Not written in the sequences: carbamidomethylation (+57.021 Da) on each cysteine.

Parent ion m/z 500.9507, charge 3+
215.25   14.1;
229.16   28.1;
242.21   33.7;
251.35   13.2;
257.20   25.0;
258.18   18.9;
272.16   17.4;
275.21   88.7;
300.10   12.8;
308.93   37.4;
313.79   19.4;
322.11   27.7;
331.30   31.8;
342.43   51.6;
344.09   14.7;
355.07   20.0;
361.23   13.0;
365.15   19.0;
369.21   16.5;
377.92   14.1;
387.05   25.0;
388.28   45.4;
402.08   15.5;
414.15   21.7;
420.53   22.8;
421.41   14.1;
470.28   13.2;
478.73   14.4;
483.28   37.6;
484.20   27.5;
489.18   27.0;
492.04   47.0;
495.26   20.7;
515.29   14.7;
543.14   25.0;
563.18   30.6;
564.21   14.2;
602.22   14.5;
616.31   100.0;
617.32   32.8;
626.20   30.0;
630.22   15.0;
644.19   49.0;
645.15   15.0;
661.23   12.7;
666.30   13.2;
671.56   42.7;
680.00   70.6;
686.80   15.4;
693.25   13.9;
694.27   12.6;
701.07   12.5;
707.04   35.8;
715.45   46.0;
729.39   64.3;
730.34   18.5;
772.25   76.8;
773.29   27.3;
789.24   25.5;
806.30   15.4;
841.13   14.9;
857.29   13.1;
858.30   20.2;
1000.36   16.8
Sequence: AADRETQLDLIKK
Confidence: 99%
Not ruled out: none
Modified residues: none
Formula: C64H113N19O22
Bonds covered: 10 of 12
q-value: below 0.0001
Taxon: Bacillus subtilis
Precursor neutral mass: 1499.830 Da
Residues the ladder does not order: D3-R4
Fragment ions: 275.21 -> y2 | 388.28 -> y3 | 251.35 -> y4^2 | 616.31 -> y5 | 729.39 -> y6 | 365.15 -> y6^2 | 680.00 -> y11^2 | 715.45 -> y12^2 | 414.15 -> b4 | 543.14 -> b5 | 272.16 -> b5^2 | 644.19 -> b6 | 772.25 -> b7 | 1000.36 -> b9 | 483.28 -> y4-18 | 626.20 -> b6-18 | 617.32 -> y5+i | 645.15 -> b6+i | 730.34 -> y6+i | 773.29 -> b7+i

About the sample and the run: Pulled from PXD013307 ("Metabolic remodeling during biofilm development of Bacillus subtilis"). Taxon: Bacillus subtilis subsp. subtilis NCIB 3610 = ATCC 6051 = DSM 10. Experimental condition: strain: NCIB 3610; material: pellicle biofilm cells; time: 32 h. The peptides result from digestion with trypsin. Spectra were acquired by HCD fragmentation. The fragment scans are low resolution (about ±0.5 m/z).